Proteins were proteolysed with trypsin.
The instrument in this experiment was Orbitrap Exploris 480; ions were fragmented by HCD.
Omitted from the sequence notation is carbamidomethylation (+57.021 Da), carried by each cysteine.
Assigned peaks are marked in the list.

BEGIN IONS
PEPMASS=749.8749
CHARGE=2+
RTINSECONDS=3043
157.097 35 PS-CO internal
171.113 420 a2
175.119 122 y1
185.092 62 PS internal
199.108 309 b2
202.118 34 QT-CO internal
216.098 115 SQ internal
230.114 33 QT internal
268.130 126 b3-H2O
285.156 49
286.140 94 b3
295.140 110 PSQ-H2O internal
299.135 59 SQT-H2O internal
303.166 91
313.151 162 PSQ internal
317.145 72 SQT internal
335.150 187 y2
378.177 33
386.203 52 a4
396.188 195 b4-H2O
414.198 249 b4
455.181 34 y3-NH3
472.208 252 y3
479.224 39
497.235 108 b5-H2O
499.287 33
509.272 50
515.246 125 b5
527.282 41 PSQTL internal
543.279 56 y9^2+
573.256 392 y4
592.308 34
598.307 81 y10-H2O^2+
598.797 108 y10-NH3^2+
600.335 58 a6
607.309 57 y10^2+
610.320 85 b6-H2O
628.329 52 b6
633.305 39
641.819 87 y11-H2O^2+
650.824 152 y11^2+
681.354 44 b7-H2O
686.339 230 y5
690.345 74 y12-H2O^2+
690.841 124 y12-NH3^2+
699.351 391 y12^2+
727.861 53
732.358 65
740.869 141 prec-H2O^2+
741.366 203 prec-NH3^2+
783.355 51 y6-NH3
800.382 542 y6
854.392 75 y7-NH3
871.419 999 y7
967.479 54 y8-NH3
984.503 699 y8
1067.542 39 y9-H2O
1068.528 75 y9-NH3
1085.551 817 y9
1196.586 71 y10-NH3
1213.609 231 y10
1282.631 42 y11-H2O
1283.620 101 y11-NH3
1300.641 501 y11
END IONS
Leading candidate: TPSQTLANLTHCR
Match probability: 99%
Elemental formula: C61H103N21O21S
Precursor error: -0.4 ppm
Share of listed intensity explained: 95%
Bonds covered: 12 of 12